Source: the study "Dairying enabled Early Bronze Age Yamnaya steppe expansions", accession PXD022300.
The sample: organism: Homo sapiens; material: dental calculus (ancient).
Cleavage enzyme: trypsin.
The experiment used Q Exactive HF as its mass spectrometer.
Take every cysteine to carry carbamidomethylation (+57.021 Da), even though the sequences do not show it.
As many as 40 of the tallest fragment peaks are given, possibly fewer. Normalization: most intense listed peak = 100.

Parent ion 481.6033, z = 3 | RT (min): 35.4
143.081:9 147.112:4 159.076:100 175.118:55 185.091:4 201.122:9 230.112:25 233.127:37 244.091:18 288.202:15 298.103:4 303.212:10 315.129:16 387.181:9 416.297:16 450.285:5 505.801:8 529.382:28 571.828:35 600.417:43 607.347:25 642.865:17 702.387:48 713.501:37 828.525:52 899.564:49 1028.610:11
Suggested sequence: SAAANEADLALIKR
Conf.: fair, 80%
Other candidates: ASAANAEDLALIKR (speculative, 20%)
Different peptides fit this precursor.
Precursor neutral mass: 1441.788 Da
Fragment ions for the leading candidate:
y1	175.12
y2	303.21
y3	416.30
y4	529.38
y5	600.42
y6	713.50
y7	828.53
y8	899.56
y8²⁺	450.29
y9	1028.61
y10²⁺	571.83
y11²⁺	607.35
y12²⁺	642.87
b2	159.08
b3	230.11
y9-H2O²⁺	505.80
int. AA	143.08
int. NE	244.09
int. ANE	315.13